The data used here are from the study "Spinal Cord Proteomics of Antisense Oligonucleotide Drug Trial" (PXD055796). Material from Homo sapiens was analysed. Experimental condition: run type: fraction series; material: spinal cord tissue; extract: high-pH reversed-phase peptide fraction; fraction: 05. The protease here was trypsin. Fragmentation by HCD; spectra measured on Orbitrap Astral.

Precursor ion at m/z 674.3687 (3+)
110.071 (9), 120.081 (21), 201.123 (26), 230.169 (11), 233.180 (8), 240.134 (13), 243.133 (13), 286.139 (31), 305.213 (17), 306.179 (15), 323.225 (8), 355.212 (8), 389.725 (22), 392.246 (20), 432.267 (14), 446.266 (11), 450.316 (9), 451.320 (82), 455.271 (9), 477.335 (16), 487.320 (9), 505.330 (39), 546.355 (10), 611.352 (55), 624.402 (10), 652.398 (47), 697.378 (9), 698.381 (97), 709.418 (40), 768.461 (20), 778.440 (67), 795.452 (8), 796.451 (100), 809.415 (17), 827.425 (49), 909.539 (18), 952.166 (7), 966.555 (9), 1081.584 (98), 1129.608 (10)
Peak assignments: 120.081 is imm F | 201.123 is int. SI | 243.133 is int. IE | 286.139 is int. IGD | 305.213 is whole tag | 306.179 is y2²⁺ | 392.246 is b1 | 451.320 is y1 | 477.335 is a2 | 487.320 is b2-H2O | 505.330 is b2 | 611.352 is y2 | 624.402 is a3 | 652.398 is b3 | 698.381 is y3 | 709.418 is b4 | 768.461 is a5 | 778.440 is b5-H2O | 796.451 is b5 | 809.415 is y4-H2O | 827.425 is y4 | 909.539 is b6 | 966.555 is b7 | 1081.584 is b8
Candidate: (tmtpro)-SLFGSIGDIESC(cam)K(tmtpro)
Est. probability: 99%
Alternatives: none
PTMs: a TMTpro tag on the N-terminus, carbamidomethylation on C12 and a TMTpro tag on K13; Monoisotopic mass: 2020.0796 Da; Precursor mass error: +2.3 ppm; Intensity explained: 85%; Bonds covered: 12 of 12; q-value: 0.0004; From protein: ELAV-like protein 3 (ELAVL3, Q14576); Residues: 57-69; Observed mass: 2020.084 Da; Residues the ladder does not order: none